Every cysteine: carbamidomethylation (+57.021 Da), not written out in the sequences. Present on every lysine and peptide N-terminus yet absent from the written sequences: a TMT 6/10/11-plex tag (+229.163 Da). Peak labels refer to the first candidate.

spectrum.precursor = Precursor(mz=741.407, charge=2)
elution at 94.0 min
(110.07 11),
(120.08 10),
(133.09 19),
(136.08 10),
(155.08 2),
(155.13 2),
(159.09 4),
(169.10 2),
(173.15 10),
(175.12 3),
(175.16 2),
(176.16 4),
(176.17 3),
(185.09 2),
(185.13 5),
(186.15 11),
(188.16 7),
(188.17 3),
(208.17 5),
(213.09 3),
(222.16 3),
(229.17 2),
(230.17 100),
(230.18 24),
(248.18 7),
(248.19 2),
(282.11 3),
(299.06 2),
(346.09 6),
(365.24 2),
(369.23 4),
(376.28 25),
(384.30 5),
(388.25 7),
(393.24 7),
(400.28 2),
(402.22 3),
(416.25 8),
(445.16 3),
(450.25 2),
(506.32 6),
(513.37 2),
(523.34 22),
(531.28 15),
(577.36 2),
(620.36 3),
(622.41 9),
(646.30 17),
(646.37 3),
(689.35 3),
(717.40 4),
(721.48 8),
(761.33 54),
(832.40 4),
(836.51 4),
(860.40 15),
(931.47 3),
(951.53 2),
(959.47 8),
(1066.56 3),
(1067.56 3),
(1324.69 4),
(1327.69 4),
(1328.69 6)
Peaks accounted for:
230.17	whole tag
761.33	b4
376.28	y1
523.34	y2
646.30	b3
860.40	b5
531.28	b2
120.08	immonium F
622.41	y3
721.48	y4
416.25	b1
959.47	b6
388.25	a1
506.32	y2-NH3
346.09	internal DDD
836.51	y5
832.40	a5
159.09	immonium W
931.47	a6
1067.56	y7 M+1
445.16	internal DDDV
1066.56	y7
951.53	y6
Proposed sequence: WDDDVVFK (prob. 0.99)
Theoretical neutral mass: 1480.7968 Da
Share of listed intensity explained: 62%
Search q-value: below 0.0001
Taxon: Homo sapiens
Order not shown by the fragments: none

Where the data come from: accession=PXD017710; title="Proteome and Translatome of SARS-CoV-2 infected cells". The biological source of the sample is Homo sapiens. The sample: run type: fraction series; material: cells; fraction: 4. The protease here was trypsin. The peptide ions were fragmented by HCD; the mass spectrometer was Q Exactive HF.